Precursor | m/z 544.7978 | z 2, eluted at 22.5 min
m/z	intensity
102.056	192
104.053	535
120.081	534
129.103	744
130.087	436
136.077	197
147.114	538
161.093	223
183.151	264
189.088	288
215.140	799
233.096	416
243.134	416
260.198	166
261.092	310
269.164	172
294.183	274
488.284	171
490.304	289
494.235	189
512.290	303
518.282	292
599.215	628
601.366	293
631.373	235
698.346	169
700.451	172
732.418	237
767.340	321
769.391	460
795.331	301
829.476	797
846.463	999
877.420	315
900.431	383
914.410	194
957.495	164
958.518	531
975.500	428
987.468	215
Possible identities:
#1 LENTLEEIK 99%
Mods: none
Monoisotopic mass: 1087.5761 Da
Mass error: +4.5 ppm
Share of listed intensity explained: 39%
From protein: siroheme decarboxylase (SAMN02745219_03072, A0A1M6L7D8)
Protein positions: 117-125
Stretches of unproven order: none
Fragment matches:
ion	m/z
imm(E)	102.056
y1-H2O	129.103
y1-NH3	130.087
y1	147.114
a2	215.140
b2	243.134
y2	260.198
y4	518.282
y5	631.373
y6	732.418
y7	846.463
y8-H2O	957.495
y8	975.500

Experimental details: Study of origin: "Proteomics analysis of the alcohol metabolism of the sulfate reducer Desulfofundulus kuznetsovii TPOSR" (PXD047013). The sample derives from Desulfofundulus sp. TPOSR. Conditions of this sample: strain: TPOSR (DSM 110707); genome: GCF_011393055.1; material: cells; treatment: lactate (20 mM) as electron donor; time: mid-exponential phase. Proteins were digested with trypsin. Instrument = Orbitrap Exploris 480; fragmentation = HCD.